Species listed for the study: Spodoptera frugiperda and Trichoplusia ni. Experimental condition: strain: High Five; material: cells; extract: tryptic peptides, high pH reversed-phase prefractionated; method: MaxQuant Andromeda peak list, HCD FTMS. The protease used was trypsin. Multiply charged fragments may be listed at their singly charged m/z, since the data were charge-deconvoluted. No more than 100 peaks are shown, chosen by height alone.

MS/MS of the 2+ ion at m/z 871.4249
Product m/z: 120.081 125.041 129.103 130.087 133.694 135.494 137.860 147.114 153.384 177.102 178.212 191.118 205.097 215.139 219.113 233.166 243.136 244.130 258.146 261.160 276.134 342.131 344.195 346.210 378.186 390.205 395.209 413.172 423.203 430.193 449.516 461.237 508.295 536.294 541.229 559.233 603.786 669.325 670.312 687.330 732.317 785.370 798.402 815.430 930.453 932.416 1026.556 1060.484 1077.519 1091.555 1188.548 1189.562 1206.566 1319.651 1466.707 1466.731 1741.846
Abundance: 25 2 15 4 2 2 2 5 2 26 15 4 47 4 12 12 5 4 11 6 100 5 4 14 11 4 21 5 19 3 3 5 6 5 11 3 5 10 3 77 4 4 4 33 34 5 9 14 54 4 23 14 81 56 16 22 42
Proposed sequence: GFAFIEFDKPEDAQK 99%
Mods: none
Molecular formula: C81H116N18O25
Calculated mass: 1740.8359 Da
Bonds covered: 11 of 14
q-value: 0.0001
Protein match: La-related protein 7 (LOC113497759, A0A7E5VYS1)
Location: 160-174
Precursor neutral mass: 1740.835 Da
What each peak is: 147.114 is y1, 346.210 is y3, 461.237 is y4, 687.330 is y6, 815.430 is y7, 930.453 is y8, 1077.519 is y9, 1206.566 is y10, 603.786 is y10(2+), 1319.651 is y11, 1466.707 is y12, 205.097 is b2, 276.134 is b3, 423.203 is b4, 536.294 is b5, 129.103 is y1-18, 130.087 is y1-17, 258.146 is y2-17, 669.325 is y6-18, 670.312 is y6-17, 798.402 is y7-17, 1060.484 is y9-17, 1188.548 is y10-18, 177.102 is a2, 395.209 is a4, 508.295 is a5, 1741.846 is precursor, 191.118 is FA-28 internal, 215.139 is IE-28 internal, 219.113 is FA internal, 233.166 is FI-28 internal, 243.136 is IE internal, 244.130 is DK internal, 261.160 is FI internal, 342.131 is PED internal, 390.205 is FIE internal, 541.229 is PEDAQ internal, 120.081 is Imm-F